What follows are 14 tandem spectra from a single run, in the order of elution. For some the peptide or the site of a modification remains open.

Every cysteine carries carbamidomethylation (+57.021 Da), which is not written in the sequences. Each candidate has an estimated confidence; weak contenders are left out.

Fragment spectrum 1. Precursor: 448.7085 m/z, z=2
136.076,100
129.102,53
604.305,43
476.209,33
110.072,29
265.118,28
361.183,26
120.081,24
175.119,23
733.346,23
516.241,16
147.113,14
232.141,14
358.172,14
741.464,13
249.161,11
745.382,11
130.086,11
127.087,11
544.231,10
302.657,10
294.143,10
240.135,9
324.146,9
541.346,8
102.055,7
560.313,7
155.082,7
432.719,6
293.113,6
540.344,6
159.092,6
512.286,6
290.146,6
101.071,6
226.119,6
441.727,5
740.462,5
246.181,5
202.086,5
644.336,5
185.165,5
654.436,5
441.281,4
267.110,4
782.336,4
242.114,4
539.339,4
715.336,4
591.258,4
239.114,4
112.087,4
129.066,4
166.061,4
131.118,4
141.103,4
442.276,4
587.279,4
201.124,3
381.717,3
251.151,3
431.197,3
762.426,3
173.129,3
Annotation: y1+ +R (175.119), y2+ +G (232.141), y3+ +E (361.183), y4+ +D (476.209), b2-H2O+ (240.135), E immonium (102.055), R-NH3 immonium (112.087), Y immonium (136.076)
Hits:
  KEYDEGR, probability 0.60
  another sequence or form, probability 0.40

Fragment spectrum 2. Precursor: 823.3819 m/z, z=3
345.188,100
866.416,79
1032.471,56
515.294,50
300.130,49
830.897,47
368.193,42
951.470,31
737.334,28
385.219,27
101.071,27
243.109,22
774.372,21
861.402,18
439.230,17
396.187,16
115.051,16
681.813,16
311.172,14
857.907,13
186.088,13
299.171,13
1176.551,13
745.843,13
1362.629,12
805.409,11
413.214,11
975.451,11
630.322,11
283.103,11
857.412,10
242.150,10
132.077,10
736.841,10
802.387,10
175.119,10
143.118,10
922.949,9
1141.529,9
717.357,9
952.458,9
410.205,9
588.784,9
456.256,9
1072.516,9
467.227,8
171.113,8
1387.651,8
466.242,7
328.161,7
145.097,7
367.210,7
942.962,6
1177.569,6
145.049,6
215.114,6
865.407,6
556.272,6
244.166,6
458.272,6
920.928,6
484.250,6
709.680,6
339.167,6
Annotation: nothing assigned
Hits: unknown

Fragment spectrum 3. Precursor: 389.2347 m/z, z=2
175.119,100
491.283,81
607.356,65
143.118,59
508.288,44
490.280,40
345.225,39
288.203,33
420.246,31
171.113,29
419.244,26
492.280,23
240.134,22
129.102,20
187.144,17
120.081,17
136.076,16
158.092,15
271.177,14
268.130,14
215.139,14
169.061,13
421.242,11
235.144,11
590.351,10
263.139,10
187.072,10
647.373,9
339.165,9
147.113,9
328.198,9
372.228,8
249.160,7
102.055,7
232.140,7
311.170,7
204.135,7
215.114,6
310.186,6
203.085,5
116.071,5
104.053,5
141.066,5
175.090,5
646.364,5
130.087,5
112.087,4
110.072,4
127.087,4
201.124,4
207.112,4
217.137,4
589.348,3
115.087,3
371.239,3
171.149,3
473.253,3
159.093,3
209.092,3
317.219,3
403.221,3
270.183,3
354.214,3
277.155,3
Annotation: y1+ +R (175.119), y2+ +G (232.140), y3+ +I (345.225), y4+ +Y (508.288), y5+ +V (607.356), b2+ +AV (171.113), b3+ +V (270.183), y1-NH3+ (158.092), y2-NH3+ (215.114), y3-NH3+ (328.198), y4-H2O+ (490.280), a2+ (143.118), internal VY-CO (235.144), internal YI-CO (249.160), internal VY (263.139), internal YI (277.155), R-NH3 immonium (112.087), Y immonium (136.076)
Hits:
  AVVYIGR, probability 0.85
  another sequence or form, probability 0.15
Intensity explained: 48% | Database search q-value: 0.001 | Protein: MAM domain-containing protein (DPMN_011739, A0A9D4N275)

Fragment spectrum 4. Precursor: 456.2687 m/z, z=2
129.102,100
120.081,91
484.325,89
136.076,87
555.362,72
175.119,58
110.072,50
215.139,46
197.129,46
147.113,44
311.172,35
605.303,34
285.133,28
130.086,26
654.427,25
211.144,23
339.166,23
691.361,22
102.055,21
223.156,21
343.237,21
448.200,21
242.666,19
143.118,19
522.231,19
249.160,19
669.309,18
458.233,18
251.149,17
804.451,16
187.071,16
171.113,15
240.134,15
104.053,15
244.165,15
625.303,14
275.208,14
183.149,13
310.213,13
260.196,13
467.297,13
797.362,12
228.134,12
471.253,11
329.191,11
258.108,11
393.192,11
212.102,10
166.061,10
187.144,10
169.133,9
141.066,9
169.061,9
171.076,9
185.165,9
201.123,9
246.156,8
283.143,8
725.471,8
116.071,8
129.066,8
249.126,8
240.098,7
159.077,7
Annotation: y1+ +R (175.119), y4+ +PLV (484.325), y4++ (242.666), y5+ +A (555.362), y6+ +V (654.427), y7+ +A (725.471), b2+ +EG (187.071), b3+ +A (258.108), y4-NH3+ (467.297), b2-H2O+ (169.061), b3-H2O+ (240.098), b4-H2O+ (339.166), a1+ (102.055), a2+ (159.077), internal GAV (228.134), internal PLV (310.213)
Hits:
  EGAVAPLVR, probability 0.90
Intensity explained: 27% | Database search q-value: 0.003 | Protein: Armadillo repeat-containing protein 4 (DPMN_123725, A0A9D4GY17)

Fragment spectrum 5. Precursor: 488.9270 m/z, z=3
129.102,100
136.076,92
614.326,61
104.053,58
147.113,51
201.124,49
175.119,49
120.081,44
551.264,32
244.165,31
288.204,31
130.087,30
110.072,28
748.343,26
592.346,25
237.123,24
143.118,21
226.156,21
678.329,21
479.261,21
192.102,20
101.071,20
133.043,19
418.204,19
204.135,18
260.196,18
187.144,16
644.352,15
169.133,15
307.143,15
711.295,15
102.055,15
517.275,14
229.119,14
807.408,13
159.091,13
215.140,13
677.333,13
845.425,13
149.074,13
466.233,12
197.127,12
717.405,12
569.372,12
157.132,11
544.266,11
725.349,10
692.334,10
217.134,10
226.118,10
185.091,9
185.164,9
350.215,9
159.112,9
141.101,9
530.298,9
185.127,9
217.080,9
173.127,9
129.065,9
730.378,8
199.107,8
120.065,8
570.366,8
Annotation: y1+ +R (175.119), y3+ +NE (418.204), y4+ +V (517.275), y5+ +P (614.326), b3+ +VLH (350.215), b4+ +E (479.261), b5+ +I (592.346), a2+ (185.164), Q immonium (101.071), E immonium (102.055), M immonium (104.053), H immonium (110.072)
Hits:
  VLHEIMQPVNER, probability 0.95
Intensity explained: 24% | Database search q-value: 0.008 | Protein: Bifunctional coenzyme A synthase (DPMN_009366, A0A9D4S023)

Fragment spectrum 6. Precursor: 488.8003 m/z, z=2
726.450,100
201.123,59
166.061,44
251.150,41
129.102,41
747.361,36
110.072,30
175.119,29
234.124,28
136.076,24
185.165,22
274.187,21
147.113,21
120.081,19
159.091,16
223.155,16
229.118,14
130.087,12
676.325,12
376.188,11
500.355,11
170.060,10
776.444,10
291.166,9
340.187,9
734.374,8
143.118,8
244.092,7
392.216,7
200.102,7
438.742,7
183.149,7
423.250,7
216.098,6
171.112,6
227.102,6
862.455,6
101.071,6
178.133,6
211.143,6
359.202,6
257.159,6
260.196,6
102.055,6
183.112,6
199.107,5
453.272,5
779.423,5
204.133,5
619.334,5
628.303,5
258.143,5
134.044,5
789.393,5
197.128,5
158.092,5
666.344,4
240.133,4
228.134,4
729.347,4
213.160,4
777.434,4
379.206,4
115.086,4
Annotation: y1+ +R (175.119), y2+ +V (274.187), y4+ +LL (500.355), y6+ +PE (726.450), b2+ +IH (251.150), y1-NH3+ (158.092), y2-NH3+ (257.159), y7-H2O++ (423.250), a2+ (223.155), internal PEL (340.187), internal PELL (453.272), E immonium (102.055), H immonium (110.072)
Hits:
  IHPELLVR, probability 0.50
  another sequence or form, probability 0.50

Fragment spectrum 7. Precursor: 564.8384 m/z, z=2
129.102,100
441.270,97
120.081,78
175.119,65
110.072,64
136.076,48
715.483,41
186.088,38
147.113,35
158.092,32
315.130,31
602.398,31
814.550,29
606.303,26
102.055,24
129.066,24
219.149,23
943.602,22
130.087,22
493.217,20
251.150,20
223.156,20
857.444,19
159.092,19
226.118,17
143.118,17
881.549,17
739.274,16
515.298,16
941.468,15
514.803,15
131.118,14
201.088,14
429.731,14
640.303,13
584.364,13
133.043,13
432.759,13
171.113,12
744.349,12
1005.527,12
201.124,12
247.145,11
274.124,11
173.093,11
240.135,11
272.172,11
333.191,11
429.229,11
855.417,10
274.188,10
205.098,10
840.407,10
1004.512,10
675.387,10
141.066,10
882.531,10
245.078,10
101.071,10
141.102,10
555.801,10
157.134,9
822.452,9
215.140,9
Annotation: y1+ +K (147.113), y5+ (602.398), y6+ +L (715.483), y7+ +V (814.550), y8+ +E (943.602), b2+ +NA (186.088), b3+ +E (315.130), y1-H2O+ (129.102), y1-NH3+ (130.087), a2+ (158.092), E immonium (102.055)
Hits:
  NAEVLSVLRK, probability 0.80
  another sequence or form, probability 0.20

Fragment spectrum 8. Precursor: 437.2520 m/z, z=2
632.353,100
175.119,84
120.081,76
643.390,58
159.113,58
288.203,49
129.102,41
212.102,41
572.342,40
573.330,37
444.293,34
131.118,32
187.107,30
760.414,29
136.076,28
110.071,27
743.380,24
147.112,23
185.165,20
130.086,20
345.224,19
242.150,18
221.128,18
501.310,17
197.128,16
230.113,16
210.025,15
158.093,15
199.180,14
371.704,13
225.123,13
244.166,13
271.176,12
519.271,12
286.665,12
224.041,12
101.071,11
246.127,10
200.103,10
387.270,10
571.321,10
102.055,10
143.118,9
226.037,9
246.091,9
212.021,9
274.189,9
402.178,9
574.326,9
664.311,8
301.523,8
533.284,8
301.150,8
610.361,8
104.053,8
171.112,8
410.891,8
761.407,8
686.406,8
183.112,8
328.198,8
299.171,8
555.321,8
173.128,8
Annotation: y1+ +R (175.119), y2+ +L (288.203), y3+ +V (387.270), y4+ +N (501.310), y5+ +M (632.353), y6+ +Q (760.414), b2+ +LQ (242.150), y1-NH3+ (158.093), y2-NH3+ (271.176), y6-NH3+ (743.380), b2-NH3+ (225.123), Q immonium (101.071), M immonium (104.053)
Hits:
  LQMNVLR, probability 0.95
Intensity explained: 29% | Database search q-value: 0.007 | Protein: Nucleoporin Nup133/Nup155-like C-terminal domain-containing protein (DPMN_085500, A0A9D4BKB7)

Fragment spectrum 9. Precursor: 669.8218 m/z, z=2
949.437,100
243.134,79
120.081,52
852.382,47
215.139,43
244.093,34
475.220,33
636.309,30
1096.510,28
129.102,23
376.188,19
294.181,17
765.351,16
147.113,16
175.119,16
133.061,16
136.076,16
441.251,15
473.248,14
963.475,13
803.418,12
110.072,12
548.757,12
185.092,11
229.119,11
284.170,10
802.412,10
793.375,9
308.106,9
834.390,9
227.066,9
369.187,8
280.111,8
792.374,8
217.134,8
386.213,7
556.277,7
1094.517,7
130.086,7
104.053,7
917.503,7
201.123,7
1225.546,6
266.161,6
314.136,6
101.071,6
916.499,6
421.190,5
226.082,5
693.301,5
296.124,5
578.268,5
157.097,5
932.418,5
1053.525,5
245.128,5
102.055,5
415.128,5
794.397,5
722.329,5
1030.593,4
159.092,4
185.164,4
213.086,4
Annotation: y1+ +R (175.119), y3+ +PN (386.213), y4+ +S (473.248), y5+ +Y (636.309), y6+ +E (765.351), y7+ +S (852.382), y8+ +P (949.437), y8++ (475.220), y9+ +F (1096.510), y9++ (548.757), y10+ +E (1225.546), b2+ +IE (243.134), y3-NH3+ (369.187), y8-NH3+ (932.418), b5-H2O+ (556.277), a2+ (215.139), internal PS-CO (157.097), internal PS (185.092), internal FP-CO (217.134), internal FP (245.128), internal PSE-H2O (296.124), internal PSE (314.136), E immonium (102.055), F immonium (120.081), Y immonium (136.076)
Hits:
  IEFPSEYSPNR, probability 0.99
Intensity explained: 60% | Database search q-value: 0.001 | Protein: Signal peptidase complex subunit 3 (DPMN_116223, A0A9D4KNK7)

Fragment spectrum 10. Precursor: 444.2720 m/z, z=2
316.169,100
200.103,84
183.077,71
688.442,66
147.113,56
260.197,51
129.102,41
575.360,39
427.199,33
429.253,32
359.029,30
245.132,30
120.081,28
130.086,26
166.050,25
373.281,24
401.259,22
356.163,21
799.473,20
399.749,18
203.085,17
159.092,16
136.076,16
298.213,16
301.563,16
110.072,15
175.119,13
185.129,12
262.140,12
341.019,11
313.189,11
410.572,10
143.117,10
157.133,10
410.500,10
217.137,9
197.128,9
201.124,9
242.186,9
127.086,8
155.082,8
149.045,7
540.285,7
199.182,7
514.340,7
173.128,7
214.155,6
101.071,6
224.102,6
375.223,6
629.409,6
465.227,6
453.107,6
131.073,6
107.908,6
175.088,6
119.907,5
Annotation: y1+ +K (147.113), y2+ +L (260.197), y3+ +L (373.281), y5+ +MA (575.360), y6+ +L (688.442), b2+ +AQ (200.103), b3+ +L (313.189), y1-H2O+ (129.102), y1-NH3+ (130.086), y2-H2O+ (242.186), y7-NH3+ (799.473), b2-NH3+ (183.077), b4-NH3+ (427.199), internal AL-CO (157.133), internal AL (185.129), internal MA (203.085), internal LM-CO (217.137), internal LM (245.132), internal ALL (298.213), internal LMA (316.169), internal LMAL (429.253), Q immonium (101.071)
Hits:
  AQLMALLK, probability 0.85
  another sequence or form, probability 0.15
Intensity explained: 65% | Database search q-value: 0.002 | Protein: Aldehyde dehydrogenase (DPMN_011978, A0A9D4S0V5)

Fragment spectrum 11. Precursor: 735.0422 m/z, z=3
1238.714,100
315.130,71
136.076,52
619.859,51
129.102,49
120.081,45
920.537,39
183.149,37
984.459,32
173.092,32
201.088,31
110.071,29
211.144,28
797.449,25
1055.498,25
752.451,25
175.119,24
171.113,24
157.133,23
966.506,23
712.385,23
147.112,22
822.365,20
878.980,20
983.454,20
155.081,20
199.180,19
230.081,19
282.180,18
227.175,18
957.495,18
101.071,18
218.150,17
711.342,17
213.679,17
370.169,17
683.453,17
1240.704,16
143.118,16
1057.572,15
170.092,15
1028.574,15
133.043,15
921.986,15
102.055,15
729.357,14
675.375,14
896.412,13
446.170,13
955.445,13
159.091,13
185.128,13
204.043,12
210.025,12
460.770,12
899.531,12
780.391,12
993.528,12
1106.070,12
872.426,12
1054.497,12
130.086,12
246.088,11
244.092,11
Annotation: y1+ +K (147.112), y2+ +A (218.150), y6+ (683.453), y8+ +TD (899.531), y9+ +E (1028.574), y11+ +PL (1238.714), y11++ (619.859), b2+ +AE (201.088), b3+ +N (315.130), y1-H2O+ (129.102), y1-NH3+ (130.086), y12-H2O++ (675.375), a2+ (173.092), precursor-NH3+++ (729.357), E immonium (102.055), F immonium (120.081)
Hits:
  AENM[+15.9949]FGLGEPLETDRPVLAK, probability 0.90
Intensity explained: 36% | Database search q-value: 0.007 | Protein: non-specific serine/threonine protein kinase (DPMN_000993, A0A9D4MKL8)

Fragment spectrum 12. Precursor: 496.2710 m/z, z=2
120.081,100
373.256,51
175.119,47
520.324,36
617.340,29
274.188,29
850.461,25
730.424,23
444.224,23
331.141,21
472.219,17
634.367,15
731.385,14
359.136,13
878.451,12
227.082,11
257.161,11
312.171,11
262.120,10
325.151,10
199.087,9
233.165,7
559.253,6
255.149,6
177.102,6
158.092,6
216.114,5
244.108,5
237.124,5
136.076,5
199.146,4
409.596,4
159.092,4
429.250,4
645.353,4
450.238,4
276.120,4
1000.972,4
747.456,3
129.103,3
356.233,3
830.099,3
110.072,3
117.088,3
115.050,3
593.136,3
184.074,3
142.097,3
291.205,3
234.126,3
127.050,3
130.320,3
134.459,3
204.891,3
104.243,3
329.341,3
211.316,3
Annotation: nothing assigned
Hits: unidentified

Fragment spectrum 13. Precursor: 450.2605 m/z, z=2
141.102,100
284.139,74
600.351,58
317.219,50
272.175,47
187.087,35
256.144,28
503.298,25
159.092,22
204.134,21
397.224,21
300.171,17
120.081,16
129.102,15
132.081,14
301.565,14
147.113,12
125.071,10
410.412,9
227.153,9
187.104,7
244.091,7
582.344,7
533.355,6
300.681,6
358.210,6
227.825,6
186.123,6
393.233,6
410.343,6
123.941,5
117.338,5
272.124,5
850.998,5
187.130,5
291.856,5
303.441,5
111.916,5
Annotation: nothing assigned
Hits: none found

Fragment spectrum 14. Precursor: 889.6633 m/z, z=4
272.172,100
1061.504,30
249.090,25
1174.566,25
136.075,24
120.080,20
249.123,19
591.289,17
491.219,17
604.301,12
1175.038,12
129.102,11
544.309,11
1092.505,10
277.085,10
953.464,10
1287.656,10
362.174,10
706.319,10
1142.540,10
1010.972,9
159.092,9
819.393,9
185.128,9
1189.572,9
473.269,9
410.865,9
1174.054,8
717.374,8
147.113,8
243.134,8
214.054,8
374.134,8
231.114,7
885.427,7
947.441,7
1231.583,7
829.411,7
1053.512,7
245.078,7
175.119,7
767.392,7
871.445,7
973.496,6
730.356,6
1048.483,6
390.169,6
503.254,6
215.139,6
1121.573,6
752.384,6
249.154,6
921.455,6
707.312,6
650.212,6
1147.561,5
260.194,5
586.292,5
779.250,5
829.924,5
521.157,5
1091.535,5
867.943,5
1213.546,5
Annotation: nothing assigned
Hits: none found

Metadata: Sampled organism(s): Dreissena rostriformis bugensis. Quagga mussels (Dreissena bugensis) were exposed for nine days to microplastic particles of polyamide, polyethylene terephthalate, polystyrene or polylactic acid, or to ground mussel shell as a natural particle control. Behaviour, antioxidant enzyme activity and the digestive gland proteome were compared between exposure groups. Conditions of this sample: material: digestive gland. Protease: trypsin. What were the spectra measured on? Q Exactive HF-X.